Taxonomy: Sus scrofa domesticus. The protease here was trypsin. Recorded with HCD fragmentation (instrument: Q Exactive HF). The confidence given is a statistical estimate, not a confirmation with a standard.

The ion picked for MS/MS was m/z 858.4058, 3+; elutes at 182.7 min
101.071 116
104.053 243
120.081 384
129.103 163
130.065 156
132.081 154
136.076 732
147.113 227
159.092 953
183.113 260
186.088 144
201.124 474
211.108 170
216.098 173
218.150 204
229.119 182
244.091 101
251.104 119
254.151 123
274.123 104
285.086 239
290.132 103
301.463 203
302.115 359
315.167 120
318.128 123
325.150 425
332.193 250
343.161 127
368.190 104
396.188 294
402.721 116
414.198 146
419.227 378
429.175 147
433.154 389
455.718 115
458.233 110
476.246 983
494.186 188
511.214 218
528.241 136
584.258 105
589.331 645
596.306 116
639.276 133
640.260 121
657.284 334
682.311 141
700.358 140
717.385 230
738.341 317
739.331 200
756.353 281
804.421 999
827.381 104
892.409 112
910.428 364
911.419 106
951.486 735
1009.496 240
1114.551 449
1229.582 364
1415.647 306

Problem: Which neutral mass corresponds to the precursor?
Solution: In daltons, 2572.196, from (m/z − 1.00728) × 3.

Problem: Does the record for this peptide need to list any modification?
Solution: None to report.

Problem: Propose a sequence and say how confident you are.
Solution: EVNADQVATVMWDYFSQLGSNAK
Reliability: very high

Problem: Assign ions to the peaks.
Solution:
147.11 → y1
218.15 → y2
332.19 → y3
419.23 → y4
476.25 → y5
589.33 → y6
717.39 → y7
804.42 → y8
951.49 → y9
1114.55 → y10
1229.58 → y11
1415.65 → y12
229.12 → b2
343.16 → b3
414.20 → b4
657.28 → b6
756.35 → b7
827.38 → b8
129.10 → y1-H2O
458.23 → y5-H2O
700.36 → y7-NH3
211.11 → b2-H2O
325.15 → b3-H2O
396.19 → b4-H2O
511.21 → b5-H2O
639.28 → b6-H2O
640.26 → b6-NH3
738.34 → b7-H2O
739.33 → b7-NH3
910.43 → b9-H2O
911.42 → b9-NH3
1009.50 → b10-H2O
201.12 → a2
315.17 → a3
186.09 → int(NA)
216.10 → int(SQ)
244.09 → int(DQ)
290.13 → int(MW-CO)
302.12 → int(WD)
318.13 → int(MW)
429.18 → int(NADQ)
433.15 → int(MWD)
101.07 → immonium Q
104.05 → immonium M
120.08 → immonium F
136.08 → immonium Y
159.09 → immonium W

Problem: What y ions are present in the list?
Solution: y1, y2, y3, y4, y5, y6, y7, y8, y9, y10, y11 and y12.

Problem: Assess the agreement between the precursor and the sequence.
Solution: Theoretical m/z 858.4041; mass error +2.0 ppm.

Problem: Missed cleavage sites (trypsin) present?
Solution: Zero missed sites.